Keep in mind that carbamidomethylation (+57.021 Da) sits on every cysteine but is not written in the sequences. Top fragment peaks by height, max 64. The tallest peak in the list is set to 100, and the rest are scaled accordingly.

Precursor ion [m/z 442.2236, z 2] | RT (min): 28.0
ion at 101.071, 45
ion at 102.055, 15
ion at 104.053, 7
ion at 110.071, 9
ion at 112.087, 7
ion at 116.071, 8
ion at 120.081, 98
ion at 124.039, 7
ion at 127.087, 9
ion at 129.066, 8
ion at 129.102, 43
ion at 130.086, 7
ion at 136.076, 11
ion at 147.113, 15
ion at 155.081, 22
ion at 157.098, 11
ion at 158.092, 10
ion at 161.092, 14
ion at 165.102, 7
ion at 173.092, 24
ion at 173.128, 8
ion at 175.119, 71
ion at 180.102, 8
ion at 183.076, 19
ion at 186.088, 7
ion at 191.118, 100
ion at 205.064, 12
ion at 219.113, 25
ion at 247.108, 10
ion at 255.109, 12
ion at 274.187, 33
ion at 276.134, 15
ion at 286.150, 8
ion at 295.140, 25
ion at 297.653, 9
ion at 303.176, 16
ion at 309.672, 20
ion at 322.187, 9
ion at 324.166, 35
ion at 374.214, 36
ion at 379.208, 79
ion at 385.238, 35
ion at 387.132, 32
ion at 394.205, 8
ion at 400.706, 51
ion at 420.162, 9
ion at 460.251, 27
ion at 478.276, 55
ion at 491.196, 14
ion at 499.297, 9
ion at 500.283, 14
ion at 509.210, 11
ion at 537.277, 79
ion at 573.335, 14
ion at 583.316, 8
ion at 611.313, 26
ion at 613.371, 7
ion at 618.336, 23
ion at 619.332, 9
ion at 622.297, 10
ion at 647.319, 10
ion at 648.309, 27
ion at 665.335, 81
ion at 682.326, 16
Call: AFQYAQR
Match confidence: near certain
Lower-ranked matches: -
PTMs: none
Chemical formula: C40H58N12O11
Calculated mass: 882.4348 Da
Precursor error: -2.4 ppm
Cleavages seen: 5 of 6
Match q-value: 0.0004
Organism: Marchantia polymorpha
Order taken from the database: A1-F2
Explained peaks:
  101.071 immonium Q
  112.087 immonium R-NH3
  120.081 immonium F
  136.076 immonium Y
  158.092 y1-NH3
  175.119 y1
  191.118 a2
  219.113 b2
  286.150 y2-NH3
  303.176 y2
  374.214 y3
  537.277 y4
  648.309 y5-NH3
  665.335 y5

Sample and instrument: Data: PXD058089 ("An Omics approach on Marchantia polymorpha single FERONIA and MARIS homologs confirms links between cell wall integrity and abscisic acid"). Species sampled: Marchantia polymorpha. Sample details: run type: fraction series; material: thallus with rhizoids; pooled conditions: Tak-1, Tak-2, Mpfer-1, Mpmri-1; extract: strong cation exchange fractionation; fraction: SCX fraction 7. Protein cleavage by trypsin. Run on Q Exactive Plus, fragmented with HCD.